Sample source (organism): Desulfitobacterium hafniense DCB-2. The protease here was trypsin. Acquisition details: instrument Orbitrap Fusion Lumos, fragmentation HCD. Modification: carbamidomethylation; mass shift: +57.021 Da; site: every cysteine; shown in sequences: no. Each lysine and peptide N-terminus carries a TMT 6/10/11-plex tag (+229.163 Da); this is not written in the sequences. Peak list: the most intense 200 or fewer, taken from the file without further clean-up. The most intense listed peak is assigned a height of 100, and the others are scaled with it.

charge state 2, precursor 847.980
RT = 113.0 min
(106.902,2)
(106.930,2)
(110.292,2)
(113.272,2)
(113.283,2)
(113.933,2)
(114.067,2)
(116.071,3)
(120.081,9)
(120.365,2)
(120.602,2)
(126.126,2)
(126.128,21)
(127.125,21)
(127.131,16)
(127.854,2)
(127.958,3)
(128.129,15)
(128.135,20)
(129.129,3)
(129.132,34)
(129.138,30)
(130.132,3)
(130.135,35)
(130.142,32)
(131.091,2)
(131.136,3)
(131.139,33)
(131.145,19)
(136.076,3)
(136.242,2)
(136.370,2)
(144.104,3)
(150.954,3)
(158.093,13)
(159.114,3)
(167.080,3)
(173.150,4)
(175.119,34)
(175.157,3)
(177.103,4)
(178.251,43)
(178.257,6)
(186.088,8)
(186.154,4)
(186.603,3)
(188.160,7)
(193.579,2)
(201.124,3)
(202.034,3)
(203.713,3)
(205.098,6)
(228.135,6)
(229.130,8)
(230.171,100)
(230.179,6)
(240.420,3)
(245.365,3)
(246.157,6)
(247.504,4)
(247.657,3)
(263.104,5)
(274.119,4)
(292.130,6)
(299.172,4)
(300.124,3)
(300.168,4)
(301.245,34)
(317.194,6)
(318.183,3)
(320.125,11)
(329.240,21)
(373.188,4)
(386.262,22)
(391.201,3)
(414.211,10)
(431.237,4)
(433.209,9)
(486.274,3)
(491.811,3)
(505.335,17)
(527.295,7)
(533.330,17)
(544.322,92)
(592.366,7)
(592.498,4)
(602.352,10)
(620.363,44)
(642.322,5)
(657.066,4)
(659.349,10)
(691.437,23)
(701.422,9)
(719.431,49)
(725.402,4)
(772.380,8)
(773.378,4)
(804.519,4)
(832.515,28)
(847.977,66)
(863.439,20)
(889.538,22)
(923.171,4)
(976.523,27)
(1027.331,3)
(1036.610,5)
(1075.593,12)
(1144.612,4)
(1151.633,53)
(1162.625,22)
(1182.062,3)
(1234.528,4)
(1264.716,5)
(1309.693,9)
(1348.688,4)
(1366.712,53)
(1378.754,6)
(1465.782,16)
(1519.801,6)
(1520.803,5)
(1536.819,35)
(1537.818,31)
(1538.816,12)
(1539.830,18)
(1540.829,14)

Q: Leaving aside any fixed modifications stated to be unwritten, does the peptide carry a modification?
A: None.

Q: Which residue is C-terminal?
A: Arginine, written R.

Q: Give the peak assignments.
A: y1 +R at 175.119, y2 +A at 246.157, y3 +A at 317.194, y4 +N at 431.237, y5 +I at 544.322, y6 +D at 659.349, y8 +GF at 863.439, y9 +I at 976.523, y10 +V at 1075.593, y11 +S at 1162.625, y12 +F at 1309.693, y13 +G at 1366.712, b1 +V at 329.240, b2 +G at 386.262, b3 +F at 533.330, b4 +S at 620.363, b5 +V at 719.431, b6 +I at 832.515, b7 +G at 889.538, b8 +F at 1036.610, b9 +D at 1151.633, b10 +I at 1264.716, b11 +N at 1378.754, y1-NH3 at 158.093, y2-NH3 at 229.130, y3-NH3 at 300.168, y4-NH3 at 414.211, y5-NH3 at 527.295, y6-NH3 at 642.322, y11-H2O at 1144.612, b4-H2O at 602.352, b5-H2O at 701.422, a1 at 301.245, a3 at 505.335, a4 at 592.366, a5 at 691.437, a6 at 804.519, precursor^2+ at 847.977, internal GF-CO at 177.103, internal NA at 186.088, internal GF at 205.098, internal IN at 228.135, internal FD at 263.104, internal GFS-H2O at 274.119, internal GFS at 292.130, internal INA at 299.172, internal IGF at 318.183, internal GFD at 320.125, internal GFSV at 391.201, internal IGFD at 433.209, Imm-F at 120.081, tag ion at 230.171, tag reporter at 126.126, tag reporter at 126.128, tag reporter at 127.125, tag reporter at 127.131, tag reporter at 128.129, tag reporter at 128.135, tag reporter at 129.129, tag reporter at 129.132, tag reporter at 129.138, tag reporter at 130.132, tag reporter at 130.135, tag reporter at 130.142, tag reporter at 131.136, tag reporter at 131.139, tag reporter at 131.145

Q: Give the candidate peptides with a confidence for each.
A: VGFSVIGFDINAAR [99%]

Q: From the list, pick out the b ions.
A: b1, b2, b3, b4, b5, b6, b7, b8, b9, b10 and b11.

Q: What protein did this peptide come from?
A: Nucleotide sugar dehydrogenase (Dhaf_4504, B8FWK7), residues 48 to 61.

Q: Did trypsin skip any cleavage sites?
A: No, none.